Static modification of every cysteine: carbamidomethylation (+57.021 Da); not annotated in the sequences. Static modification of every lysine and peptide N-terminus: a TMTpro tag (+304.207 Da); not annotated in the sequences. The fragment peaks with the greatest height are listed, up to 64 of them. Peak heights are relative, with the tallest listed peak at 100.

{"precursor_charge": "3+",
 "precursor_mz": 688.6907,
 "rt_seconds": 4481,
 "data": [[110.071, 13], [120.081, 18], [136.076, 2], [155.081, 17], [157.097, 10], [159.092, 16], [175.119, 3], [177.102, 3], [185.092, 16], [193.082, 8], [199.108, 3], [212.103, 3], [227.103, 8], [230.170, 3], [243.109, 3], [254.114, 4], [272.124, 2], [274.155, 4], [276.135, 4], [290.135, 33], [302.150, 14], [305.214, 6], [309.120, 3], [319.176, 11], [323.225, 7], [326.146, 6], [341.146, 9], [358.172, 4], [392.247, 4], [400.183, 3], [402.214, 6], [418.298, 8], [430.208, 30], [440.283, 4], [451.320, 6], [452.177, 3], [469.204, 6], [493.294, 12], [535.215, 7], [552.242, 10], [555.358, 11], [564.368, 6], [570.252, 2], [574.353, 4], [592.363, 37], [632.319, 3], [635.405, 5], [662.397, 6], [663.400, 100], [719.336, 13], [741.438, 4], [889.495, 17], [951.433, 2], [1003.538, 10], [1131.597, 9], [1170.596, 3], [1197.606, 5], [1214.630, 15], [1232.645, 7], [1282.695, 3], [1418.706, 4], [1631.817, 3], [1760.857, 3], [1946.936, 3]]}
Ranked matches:
  STVAPENQTIPGFQPSS - secure
Modified residues: only the fixed ones; Formula: C84[13C]7H143N21[15N]2O31; Mass error: +0.3 ppm; Share of listed intensity explained: 71%; Bonds covered: 11 of 16; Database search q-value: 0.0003; Protein: Steroid receptor RNA activator 1 (Sra1, Q6QGW5); Neutral mass: 2063.050 Da
Annotation: 193.082 -> y2; 290.135 -> y3; 719.336 -> y7; 392.247 -> b1; 493.294 -> b2; 592.363 -> b3; 663.400 -> b4; 889.495 -> b6; 1003.538 -> b7; 1131.597 -> b8; 1232.645 -> b9; 272.124 -> y3-H2O; 400.183 -> y4-H2O; 574.353 -> b3-H2O; 1214.630 -> b9-H2O; 564.368 -> a3; 635.405 -> a4; 155.081 -> internal-PG; 157.097 -> internal-PS-CO; 185.092 -> internal-PS; 199.108 -> internal-PE-CO; 227.103 -> internal-PE; 243.109 -> internal-NQ; 276.135 -> internal-FQ; 302.150 -> internal-PGF; 341.146 -> internal-PEN; 430.208 -> internal-PGFQ; 469.204 -> internal-PENQ; 570.252 -> internal-PENQT; 120.081 -> immonium F; 305.214 -> intact tag

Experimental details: The biological material was derived from Rattus norvegicus. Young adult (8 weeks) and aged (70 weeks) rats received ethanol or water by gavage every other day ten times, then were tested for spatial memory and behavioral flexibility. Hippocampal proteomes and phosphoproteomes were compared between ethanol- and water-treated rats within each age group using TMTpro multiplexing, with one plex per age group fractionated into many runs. Sample details: material: hippocampus; time: aged (70 weeks old at start); tmt mix: ethanol gavage and water gavage rats; fraction: 20. The enzyme used for digestion was trypsin. Mass spectrometer: Q Exactive HF.